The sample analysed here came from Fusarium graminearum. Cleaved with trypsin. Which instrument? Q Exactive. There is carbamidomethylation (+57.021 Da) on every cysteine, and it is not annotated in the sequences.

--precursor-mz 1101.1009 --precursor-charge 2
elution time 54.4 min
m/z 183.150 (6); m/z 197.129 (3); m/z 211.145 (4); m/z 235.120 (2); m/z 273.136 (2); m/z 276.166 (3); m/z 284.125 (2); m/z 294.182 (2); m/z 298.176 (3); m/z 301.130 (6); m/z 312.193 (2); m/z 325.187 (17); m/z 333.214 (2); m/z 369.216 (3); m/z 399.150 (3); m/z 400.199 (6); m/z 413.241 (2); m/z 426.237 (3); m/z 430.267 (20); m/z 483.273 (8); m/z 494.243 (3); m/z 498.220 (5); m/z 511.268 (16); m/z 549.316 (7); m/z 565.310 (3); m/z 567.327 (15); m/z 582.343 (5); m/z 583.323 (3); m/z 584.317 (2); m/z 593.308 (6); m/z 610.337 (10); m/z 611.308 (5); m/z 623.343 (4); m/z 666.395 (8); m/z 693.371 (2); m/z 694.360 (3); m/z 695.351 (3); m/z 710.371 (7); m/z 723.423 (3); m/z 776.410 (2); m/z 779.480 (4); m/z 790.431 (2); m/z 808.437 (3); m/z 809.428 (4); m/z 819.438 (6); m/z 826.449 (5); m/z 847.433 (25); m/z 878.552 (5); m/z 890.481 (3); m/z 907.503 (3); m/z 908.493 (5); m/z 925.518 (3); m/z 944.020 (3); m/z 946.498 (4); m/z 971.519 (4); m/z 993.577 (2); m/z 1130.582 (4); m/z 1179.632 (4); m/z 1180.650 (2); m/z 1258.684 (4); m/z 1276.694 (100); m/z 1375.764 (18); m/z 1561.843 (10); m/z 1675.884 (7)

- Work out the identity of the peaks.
  int. PI-CO 183.150 | b2-H2O 197.129 | int. PI 211.145 | int. HP 235.120 | int. NW-CO 273.136 | int. PGE 284.125 | int. TPI-H2O 294.182 | b3-H2O 298.176 | int. NW 301.130 | int. TPI 312.193 | int. PIN 325.187 | y3 333.214 | int. PGED 399.150 | int. NWV 400.199 | b4 413.241 | int. TPIN 426.237 | y4 430.267 | int. PGEDV 498.220 | int. PINW 511.268 | y5-H2O 549.316 | y5 567.327 | int. PINWV 610.337 | int. PGEDVI 611.308 | b6-NH3 623.343 | y6 666.395 | y7 779.480 | b7-H2O 808.437 | b7-NH3 809.428 | b7 826.449 | y8 878.552 | b8-H2O 907.503 | b8-NH3 908.493 | b8 925.518 | y9 993.577 | y11 1179.632 | y12-H2O 1258.684 | y12 1276.694 | y13 1375.764 | y14 1561.843 | y15 1675.884

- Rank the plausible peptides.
  ITTPINWVPGEDVIVHPSVK (0.99)

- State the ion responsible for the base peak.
  m/z 1276.694 is assigned as y12, that is, the last 12 residues (PGEDVIVHPSVK), charge 1+.